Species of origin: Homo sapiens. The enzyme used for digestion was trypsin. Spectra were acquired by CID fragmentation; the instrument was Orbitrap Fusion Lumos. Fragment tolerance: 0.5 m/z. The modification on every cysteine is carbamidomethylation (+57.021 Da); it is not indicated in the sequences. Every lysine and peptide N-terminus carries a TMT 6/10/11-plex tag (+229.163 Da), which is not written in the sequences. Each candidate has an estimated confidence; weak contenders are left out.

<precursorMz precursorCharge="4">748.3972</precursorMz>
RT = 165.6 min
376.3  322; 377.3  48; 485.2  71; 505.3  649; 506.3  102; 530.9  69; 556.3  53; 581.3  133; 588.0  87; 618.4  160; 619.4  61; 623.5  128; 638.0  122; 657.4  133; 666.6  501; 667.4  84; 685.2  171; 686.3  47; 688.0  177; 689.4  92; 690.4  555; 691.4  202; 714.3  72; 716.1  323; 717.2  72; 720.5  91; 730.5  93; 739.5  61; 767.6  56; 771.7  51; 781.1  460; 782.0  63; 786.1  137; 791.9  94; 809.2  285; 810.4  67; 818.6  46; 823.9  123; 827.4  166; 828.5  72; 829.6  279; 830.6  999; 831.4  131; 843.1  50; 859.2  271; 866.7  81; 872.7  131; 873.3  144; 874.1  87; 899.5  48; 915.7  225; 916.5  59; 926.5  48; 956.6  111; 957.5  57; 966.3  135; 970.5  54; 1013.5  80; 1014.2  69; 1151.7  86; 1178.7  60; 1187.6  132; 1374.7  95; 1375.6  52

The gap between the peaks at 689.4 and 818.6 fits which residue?
Subtraction gives 129.2, which matches the residue mass of glutamate (E) (129.0).

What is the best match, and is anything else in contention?
EFAIPEEEAEWVGLTLEEAIEK
Confidence: confident, 99%
Lower-ranked matches: nothing close

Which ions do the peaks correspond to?
y1 at 376.3, y1 13C at 377.3, y2 at 505.3, y7^2 at 530.9, y8^2 at 581.3, b8^2 at 588.0, y3 at 618.4, y3 13C at 619.4, b9^2 at 623.5, y9^2 at 638.0, y10^2 at 666.6, b10^2 at 688.0, y4 at 689.4, b4 at 690.4, b4 13C at 691.4, y11^2 at 716.1, b11^2 at 781.1, y12^2 at 809.2, y5 at 818.6, b12^2 at 830.6, b13^2 at 859.2, y13^2 at 873.3, b14^2 at 915.7, b15^2 at 966.3, b16-H2O^2 at 1013.5, b19^2 at 1187.6, b10 at 1374.7, b10 13C at 1375.6